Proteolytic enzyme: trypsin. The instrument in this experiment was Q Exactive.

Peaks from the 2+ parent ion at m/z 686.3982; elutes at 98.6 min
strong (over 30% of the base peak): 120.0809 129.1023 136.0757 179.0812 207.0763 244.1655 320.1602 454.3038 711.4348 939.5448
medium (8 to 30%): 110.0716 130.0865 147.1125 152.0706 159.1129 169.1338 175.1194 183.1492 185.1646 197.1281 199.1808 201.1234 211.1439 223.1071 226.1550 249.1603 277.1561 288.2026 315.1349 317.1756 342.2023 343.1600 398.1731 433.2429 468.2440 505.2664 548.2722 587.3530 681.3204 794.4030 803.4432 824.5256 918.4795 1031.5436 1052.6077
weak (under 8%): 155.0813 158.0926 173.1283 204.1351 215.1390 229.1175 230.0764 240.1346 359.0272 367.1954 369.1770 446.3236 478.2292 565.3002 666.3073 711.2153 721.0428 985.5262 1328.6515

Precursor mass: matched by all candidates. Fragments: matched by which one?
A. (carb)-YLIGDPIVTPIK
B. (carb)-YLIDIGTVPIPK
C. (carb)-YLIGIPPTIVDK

Result: B, (carb)-YLIDIGTVPIPK.

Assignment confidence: 90%
Identified fragments: 147.11 (y1) | 244.17 (y2) | 454.30 (y4) | 711.43 (y7) | 824.53 (y8) | 939.54 (y9) | 207.08 (b1) | 320.16 (b2) | 433.24 (b3) | 548.27 (b4) | 918.48 (b8) | 129.10 (y1-H2O) | 130.09 (y1-NH3) | 226.16 (y2-H2O) | 179.08 (a1) | 169.13 (VP-CO internal) | 173.13 (TV-CO internal) | 183.15 (PI-CO internal) | 197.13 (VP internal) | 201.12 (TV internal) | 211.14 (PI internal) | 229.12 (ID internal) | 342.20 (LID internal) | 136.08 (imm Y)